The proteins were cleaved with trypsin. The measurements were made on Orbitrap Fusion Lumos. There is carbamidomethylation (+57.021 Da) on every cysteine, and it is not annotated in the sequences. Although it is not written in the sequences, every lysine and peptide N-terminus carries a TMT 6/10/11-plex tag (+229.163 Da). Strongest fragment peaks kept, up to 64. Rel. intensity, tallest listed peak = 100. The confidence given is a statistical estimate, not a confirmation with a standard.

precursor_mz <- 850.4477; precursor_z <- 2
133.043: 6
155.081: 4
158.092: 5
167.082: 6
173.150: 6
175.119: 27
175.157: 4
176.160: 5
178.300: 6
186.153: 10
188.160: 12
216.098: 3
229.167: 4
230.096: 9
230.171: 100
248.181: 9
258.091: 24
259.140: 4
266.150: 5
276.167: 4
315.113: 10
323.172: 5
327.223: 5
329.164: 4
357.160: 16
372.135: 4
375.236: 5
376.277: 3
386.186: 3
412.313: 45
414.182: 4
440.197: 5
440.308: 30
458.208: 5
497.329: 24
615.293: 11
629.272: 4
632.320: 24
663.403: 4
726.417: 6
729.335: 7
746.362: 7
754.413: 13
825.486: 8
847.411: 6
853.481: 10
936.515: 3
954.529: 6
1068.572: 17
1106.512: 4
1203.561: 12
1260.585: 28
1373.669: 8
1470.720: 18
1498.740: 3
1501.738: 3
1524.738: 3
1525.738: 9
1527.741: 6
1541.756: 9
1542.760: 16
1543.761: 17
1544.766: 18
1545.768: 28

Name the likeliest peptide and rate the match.
PIGPCVTNPCVTR
Conf.: high, 99%

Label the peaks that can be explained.
cleaved tag: 230.171
a2: 412.313
b2: 440.308
y11: 1260.585
y1: 175.119
y5: 632.320
b3: 497.329
int PC: 258.091
b8: 1068.572
int PCV: 357.160
b5: 754.413
y10: 1203.561
y5-NH3: 615.293
int GPC: 315.113
b6: 853.481
int PC-CO: 230.096
y12: 1373.669
a6: 825.486
y6-NH3: 729.335
y6: 746.362
y7: 847.411
b7: 954.529
a5: 726.417
imm(C(cam)): 133.043
int PCVT: 458.208
y1-NH3: 158.092
y3: 375.236
b1: 327.223
y2: 276.167
y9: 1106.512
int NPC: 372.135
y2-NH3: 259.140
int GPCV: 414.182
int GP: 155.081
b7-H2O: 936.515
int TN: 216.098

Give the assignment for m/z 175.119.
At m/z 175.119 the ion is y1, which denotes the last residue (R), charge 1+.

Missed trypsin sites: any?
Zero missed sites.

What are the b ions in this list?
b1, b2, b3, b5, b6, b7 and b8.

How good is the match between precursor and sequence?
Calculated m/z 850.4447 implies an error of +3.5 ppm.